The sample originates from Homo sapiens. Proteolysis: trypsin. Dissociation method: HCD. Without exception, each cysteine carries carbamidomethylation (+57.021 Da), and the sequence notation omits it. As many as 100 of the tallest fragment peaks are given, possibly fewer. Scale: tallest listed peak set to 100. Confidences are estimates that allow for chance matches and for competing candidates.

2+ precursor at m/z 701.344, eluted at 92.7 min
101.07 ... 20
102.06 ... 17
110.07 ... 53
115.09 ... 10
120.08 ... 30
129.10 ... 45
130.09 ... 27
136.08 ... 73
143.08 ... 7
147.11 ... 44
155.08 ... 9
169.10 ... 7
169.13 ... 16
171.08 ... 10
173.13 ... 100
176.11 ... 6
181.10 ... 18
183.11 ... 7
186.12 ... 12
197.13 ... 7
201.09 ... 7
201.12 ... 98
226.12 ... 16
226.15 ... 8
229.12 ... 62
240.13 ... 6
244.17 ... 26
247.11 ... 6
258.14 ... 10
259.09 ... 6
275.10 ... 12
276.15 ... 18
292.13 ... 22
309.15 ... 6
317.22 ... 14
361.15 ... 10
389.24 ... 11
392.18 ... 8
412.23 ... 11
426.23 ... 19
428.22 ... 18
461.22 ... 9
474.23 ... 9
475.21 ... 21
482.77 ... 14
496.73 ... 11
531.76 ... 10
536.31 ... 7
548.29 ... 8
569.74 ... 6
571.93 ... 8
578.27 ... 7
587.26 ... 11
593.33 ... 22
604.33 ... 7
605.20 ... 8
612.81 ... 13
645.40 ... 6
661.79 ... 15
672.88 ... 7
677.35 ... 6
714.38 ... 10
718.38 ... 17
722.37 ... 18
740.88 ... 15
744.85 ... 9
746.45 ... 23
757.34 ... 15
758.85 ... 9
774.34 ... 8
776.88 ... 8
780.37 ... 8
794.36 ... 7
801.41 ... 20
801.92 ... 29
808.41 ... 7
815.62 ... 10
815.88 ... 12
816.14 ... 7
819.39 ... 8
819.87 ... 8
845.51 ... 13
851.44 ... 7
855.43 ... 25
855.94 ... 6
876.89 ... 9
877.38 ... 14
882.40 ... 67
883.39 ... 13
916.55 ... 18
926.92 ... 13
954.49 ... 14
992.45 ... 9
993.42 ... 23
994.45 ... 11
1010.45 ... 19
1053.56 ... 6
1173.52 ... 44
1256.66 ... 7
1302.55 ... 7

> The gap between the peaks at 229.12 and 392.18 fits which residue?
Delta = 163.06; match: tyrosine (Y) (residue mass 163.06).

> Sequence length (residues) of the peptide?
A total of 11 residues.

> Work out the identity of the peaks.
* 147.11 = y1 +K
* 276.15 = y2 +E
* 389.24 = y3 +L
* 536.31 = y4 +F
* 593.33 = y5 +G
* 722.37 = y6 +E
* 882.40 = y7 +C
* 229.12 = b2 +VE
* 392.18 = b3 +Y
* 129.10 = y1-H2O
* 130.09 = y1-NH3
* 258.14 = y2-H2O
* 578.27 = y9-H2O++
* 201.12 = a2
* 102.06 = imm(E)
* 120.08 = imm(F)
* 136.08 = imm(Y)

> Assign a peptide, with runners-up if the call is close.
#1 VEYKCEGFLEK | 0.90

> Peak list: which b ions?
b2 and b3.

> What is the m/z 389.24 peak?
m/z 389.24: y3, the last 3 residues (LEK), charge 1+.